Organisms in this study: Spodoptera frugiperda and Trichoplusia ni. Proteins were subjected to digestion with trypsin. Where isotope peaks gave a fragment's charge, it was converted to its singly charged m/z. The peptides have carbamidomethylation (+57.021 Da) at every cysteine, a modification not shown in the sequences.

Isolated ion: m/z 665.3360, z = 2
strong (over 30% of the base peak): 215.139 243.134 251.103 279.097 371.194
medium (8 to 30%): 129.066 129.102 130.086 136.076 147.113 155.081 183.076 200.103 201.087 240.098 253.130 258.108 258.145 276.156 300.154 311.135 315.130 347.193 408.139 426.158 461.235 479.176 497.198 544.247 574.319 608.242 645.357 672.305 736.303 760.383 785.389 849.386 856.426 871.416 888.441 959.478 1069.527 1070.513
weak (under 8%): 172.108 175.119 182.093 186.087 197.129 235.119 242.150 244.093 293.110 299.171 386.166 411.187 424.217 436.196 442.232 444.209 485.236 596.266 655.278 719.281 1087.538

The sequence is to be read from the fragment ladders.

The precursor ion (m/z 665.3360, charge 2+) has a neutral mass of 1328.657 Da.

y ladder, starting at 19.018 for water plus a proton, read from the C-terminus:
y1 147.113: +128.095 = K
y2 276.156: +129.043 = E
y3 347.193: +71.037 = A
y4 461.235: +114.042 = N
y5 574.319: +113.084 = L/I
y6 645.357: +71.038 = A
y7 760.383: +115.026 = D
y8 888.441: +128.058 = Q
y9 959.478: +71.037 = A
y10 1087.538: +128.060 = Q
Mass difference, last y ion to MH+: 242.13 = a gap that could be E + L/I, or K + N

b series, N-terminal end first, starting from the mass of a proton (1.007):
b2 243.134: +242.127 = a gap that could be E + L/I, or K + N
b3 371.194: +128.060 = Q
b4 442.232: +71.038 = A

Partial sequence: <242.127>QAQDALNAEK. I and L are not distinguished.

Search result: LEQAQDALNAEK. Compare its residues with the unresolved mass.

242.127 = LE (calculated 242.127)
Calculated mass 1328.657 Da; observed 1328.657 Da.

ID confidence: 0.99
Peaks accounted for: 129.102 (y1-H2O) | 130.086 (y1-NH3) | 147.113 (y1) | 172.108 (int. QA-CO) | 183.076 (int. AE-H2O) | 186.087 (int. NA) | 200.103 (int. QA) | 201.087 (int. AE) | 215.139 (a2) | 240.098 (int. EQ-H2O) | 243.134 (b2) | 244.093 (int. QD) | 258.108 (int. EQ) | 258.145 (y2-H2O) | 276.156 (y2) | 299.171 (int. ALN) | 300.154 (int. DAL) | 315.130 (int. AQD) | 347.193 (y3) | 371.194 (b3) | 386.166 (int. AQDA) | 424.217 (b4-H2O) | 442.232 (b4) | 444.209 (y4-NH3) | 461.235 (y4) | 574.319 (y5) | 645.357 (y6) | 760.383 (y7) | 871.416 (y8-NH3) | 888.441 (y8) | 959.478 (y9) | 1069.527 (y10-H2O) | 1070.513 (y10-NH3) | 1087.538 (y10)